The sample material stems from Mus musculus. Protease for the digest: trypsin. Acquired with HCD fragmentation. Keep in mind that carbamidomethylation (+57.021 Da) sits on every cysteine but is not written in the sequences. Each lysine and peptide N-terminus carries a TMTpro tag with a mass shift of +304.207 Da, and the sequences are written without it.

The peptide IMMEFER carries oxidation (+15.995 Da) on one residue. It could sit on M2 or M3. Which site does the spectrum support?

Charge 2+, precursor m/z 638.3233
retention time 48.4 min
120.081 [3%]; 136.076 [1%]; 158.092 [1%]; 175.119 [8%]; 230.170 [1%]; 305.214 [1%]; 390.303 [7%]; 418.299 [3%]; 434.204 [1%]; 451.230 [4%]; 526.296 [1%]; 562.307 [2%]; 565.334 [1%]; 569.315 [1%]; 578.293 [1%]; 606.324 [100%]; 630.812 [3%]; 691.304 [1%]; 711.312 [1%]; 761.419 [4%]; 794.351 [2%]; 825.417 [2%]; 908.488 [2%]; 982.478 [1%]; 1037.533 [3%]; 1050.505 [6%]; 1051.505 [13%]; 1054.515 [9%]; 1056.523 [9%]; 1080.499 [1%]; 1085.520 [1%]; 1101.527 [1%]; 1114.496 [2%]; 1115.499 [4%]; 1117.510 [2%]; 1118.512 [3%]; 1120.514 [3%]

The site is M2: IM(+15.99)MEFER. It is M2, and not M3, that fits b2 at 565.334 and y5 at 711.312.

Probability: 99%
Fragment assignments: immonium F (120.081); y1-NH3 (158.092); y1 (175.119); intact tag (305.214); a1 (390.303); b1 (418.299); y3-NH3 (434.204); y3 (451.230); b2 (565.334); p-CH4SO^2 (606.324); y5 (711.312); b4-CH4SO (761.419); y6-CH4SO (794.351); b4 (825.417); b5-CH4SO (908.488); b6-CH4SO (1037.533); b6 (1101.527)